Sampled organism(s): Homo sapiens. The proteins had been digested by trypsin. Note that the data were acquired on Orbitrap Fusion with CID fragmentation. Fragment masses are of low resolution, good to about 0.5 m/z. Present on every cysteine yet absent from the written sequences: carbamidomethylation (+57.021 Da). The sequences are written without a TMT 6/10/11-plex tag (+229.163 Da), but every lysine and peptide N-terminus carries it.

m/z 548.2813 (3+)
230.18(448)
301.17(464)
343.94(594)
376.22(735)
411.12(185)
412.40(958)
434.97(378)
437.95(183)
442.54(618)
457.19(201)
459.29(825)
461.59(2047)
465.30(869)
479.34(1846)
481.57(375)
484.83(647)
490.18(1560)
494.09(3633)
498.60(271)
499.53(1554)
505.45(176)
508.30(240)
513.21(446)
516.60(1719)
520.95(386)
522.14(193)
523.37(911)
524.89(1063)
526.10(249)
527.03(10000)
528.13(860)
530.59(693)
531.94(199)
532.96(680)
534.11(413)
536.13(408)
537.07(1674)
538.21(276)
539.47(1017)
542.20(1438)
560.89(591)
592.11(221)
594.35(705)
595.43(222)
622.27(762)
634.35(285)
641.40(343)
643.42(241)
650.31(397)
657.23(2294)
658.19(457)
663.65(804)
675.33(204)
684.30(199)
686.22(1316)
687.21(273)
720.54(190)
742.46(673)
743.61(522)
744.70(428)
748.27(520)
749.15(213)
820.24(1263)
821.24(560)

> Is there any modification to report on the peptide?
Yes, this peptide carries oxidation on M8.

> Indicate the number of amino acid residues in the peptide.
Length: 9 residues.

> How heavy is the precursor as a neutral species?
That works out to 1641.822 Da: (m/z − 1.00728) × 3.

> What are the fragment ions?
y1+ = 376.22, y4++ = 412.40, b6++ = 479.34, y5++ = 494.09, y2+ = 523.37, precursor-H2O+++ = 542.20, b8++ = 634.35, y8++ = 650.31, b4+ = 657.23, b4+ isotope = 658.19, y3+ = 686.22, y3+ isotope = 687.21, b5+ = 820.24, b5+ isotope = 821.24

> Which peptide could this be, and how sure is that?
NPSEYHYM(+15.99)K
Estimated confidence: very high, 99%
Other possibilities: none in contention